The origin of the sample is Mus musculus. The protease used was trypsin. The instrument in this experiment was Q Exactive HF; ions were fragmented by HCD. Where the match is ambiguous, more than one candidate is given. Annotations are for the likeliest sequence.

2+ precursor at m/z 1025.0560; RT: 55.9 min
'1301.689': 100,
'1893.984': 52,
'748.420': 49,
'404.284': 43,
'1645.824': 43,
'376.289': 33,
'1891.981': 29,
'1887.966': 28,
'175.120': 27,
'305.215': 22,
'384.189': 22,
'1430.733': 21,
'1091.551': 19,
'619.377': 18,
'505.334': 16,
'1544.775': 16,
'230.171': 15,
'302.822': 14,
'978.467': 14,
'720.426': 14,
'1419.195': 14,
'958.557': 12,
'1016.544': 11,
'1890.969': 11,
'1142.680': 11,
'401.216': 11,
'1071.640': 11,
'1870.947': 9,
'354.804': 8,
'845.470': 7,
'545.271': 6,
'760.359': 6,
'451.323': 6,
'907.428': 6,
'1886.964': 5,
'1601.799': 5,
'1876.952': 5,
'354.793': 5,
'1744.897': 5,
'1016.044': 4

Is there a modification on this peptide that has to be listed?
Yes. Present: a TMTpro tag on the N-terminus.

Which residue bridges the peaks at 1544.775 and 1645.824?
Peak-to-peak difference 101.049; matches threonine (T), residue mass 101.048.

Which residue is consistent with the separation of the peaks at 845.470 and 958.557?
The residue mass of leucine or isoleucine (L/I) is 113.084, which matches the gap of 113.087.

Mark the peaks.
175.120 y1 +R; 401.216 y3 +PE; 545.271 y5 +GS; 760.359 y7 +SQ; 907.428 y8 +F; 978.467 y9 +A; 1091.551 y10 +L; 1301.689 y12 +PI; 1430.733 y13 +E; 1544.775 y14 +N; 1645.824 y15 +T; 404.284 b1 +[TMTpro]-V; 505.334 b2 +T; 619.377 b3 +N; 748.420 b4 +E; 845.470 b5 +P; 958.557 b6 +I; 1071.640 b7 +L; 1142.680 b8 +A; 384.189 y3-17; 376.289 a1; 720.426 a4; 1016.044 precursor-18(2+); 1016.544 precursor-17(2+); 305.215 tag ion

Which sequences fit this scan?
1) [TMTpro]-VTNEPILAFSQGSPER, 0.99

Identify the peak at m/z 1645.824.
The signal at m/z 1645.824 corresponds to y15, namely the last 15 residues (TNEPILAFSQGSPER), charge 1+.

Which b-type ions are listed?
b1, b2, b3, b4, b5, b6, b7 and b8.

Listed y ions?
y1, y3, y5, y7, y8, y9, y10, y12, y13, y14 and y15.